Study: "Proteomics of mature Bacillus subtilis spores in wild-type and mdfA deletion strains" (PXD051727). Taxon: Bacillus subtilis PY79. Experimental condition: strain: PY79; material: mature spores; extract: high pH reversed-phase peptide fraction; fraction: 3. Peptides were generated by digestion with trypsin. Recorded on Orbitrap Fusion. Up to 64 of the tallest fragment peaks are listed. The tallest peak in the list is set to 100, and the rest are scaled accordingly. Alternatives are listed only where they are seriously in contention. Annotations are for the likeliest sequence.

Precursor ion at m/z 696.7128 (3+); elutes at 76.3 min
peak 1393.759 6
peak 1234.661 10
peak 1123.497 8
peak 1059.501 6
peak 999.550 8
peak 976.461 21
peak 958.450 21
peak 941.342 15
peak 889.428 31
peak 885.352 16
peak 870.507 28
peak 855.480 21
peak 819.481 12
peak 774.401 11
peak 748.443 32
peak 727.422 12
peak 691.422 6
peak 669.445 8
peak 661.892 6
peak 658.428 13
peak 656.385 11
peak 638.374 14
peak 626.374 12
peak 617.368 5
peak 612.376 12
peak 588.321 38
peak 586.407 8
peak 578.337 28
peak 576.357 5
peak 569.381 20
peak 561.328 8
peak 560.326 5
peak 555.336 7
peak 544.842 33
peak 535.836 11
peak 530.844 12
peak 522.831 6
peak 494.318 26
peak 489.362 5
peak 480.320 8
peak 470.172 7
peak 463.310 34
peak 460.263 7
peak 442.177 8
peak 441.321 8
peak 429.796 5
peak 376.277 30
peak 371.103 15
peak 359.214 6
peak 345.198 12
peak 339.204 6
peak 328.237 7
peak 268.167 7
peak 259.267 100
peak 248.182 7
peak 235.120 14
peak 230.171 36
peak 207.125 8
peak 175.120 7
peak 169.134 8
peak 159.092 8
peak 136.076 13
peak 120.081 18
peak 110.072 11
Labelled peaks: {"cleaved tag": 230.171, "y8": 870.507, "b6": 855.480, "b4-H2O": 638.374, "y6": 658.428, "b1": 345.198, "b5": 727.422, "imm. H": 110.072, "b4": 656.385, "y9": 999.550, "b3": 555.336, "y1": 175.120}
Interpretation: (tmt)-DPLTAQPHEPDVSALIR (prob. 99%)
Theoretical neutral mass: 2087.1214 Da; Explained intensity: 19%; From protein: Methylglyoxal synthase (mgsA, P42980); Order not fixed by the main ion series: P2-L3, P7-H8, P10-D11, V12-I16